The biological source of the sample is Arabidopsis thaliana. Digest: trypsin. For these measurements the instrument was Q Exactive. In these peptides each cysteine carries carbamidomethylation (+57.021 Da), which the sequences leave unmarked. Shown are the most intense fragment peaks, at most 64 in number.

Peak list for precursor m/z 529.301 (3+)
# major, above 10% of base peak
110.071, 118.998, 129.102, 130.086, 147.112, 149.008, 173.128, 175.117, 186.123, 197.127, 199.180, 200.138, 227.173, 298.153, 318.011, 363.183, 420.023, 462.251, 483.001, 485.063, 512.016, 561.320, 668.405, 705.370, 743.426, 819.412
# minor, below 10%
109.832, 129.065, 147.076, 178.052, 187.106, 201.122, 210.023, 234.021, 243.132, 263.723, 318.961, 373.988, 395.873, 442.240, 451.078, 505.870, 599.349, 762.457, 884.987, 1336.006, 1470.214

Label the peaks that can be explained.
mz,ion
147.112,y1+ +K
363.183,y3+ +SE
462.251,y4+ +V
561.320,y5+ +V
705.370,y7+ +GS
819.412,y8+ +N
227.173,b2+ +LI
668.405,b7+
129.102,y1-H2O+
130.086,y1-NH3+
199.180,a2+

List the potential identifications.
LIAKNAGVNGSVVSEK (0.99)

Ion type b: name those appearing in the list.
b2 and b7.

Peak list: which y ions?
y1, y3, y4, y5, y7 and y8.

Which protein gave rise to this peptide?
Chaperonin 60 subunit beta 1, chloroplastic (CPN60B1, P21240), residues 509 to 524 (shared; other genes: 8).

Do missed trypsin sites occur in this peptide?
1 found, after K4.